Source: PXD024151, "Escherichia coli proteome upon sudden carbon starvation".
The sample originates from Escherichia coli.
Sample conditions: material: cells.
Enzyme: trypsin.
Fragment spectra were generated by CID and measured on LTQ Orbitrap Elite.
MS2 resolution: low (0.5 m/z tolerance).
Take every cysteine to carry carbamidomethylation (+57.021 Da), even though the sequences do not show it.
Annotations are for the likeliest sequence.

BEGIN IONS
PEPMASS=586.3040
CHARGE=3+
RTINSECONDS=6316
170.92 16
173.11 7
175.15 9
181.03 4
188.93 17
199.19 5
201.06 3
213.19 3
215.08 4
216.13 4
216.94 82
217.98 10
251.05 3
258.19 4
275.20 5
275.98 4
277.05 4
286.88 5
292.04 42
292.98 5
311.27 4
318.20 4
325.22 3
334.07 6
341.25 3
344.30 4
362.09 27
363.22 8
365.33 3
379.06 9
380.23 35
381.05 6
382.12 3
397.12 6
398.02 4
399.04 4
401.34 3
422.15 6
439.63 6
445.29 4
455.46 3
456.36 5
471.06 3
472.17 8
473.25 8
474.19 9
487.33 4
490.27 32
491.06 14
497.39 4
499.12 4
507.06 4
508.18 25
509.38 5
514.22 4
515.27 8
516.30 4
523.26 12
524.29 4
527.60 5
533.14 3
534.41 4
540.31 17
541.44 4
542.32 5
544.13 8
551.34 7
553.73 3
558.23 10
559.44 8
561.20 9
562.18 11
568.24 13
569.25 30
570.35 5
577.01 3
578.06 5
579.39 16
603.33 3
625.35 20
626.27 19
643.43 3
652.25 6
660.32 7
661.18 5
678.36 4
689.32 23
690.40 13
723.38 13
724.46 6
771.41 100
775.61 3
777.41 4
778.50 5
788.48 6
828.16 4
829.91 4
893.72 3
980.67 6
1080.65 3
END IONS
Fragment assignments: 175.15 = y1 +R, 523.26 = y4 +GYK, 652.25 = y5 +E, 723.38 = y6 +A, 540.31 = y10++, 625.35 = y12++ +AV, 689.32 = y13++ +Q, 771.41 = y14++ +Y, 216.94 = b2 +TD, 380.23 = b3 +Y, 508.18 = b4 +Q, 579.39 = b5 +A, 678.36 = b6 +V, 777.41 = b7 +V, 362.09 = b3-H2O, 561.20 = b5-H2O, 562.18 = b5-NH3, 660.32 = b6-H2O, 490.27 = b4-H2O or y9++, 363.22 = b3-H2O iso1, 381.05 = b3 iso1, 524.29 = y4 iso1, 724.46 = y6 iso1
Proposed sequence: TDYQAVVSGIAEGYKR, very strong
Mods: none; Formula: C77H121N21O26; Matched intensity: 49%; Cleavages seen: 10 of 15; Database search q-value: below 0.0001; Protein match: Ribosomal RNA large subunit methyltransferase J (rlmJ, P37634); Species: Escherichia coli; Order taken from the database: T1-D2, S8-I10, G13-K15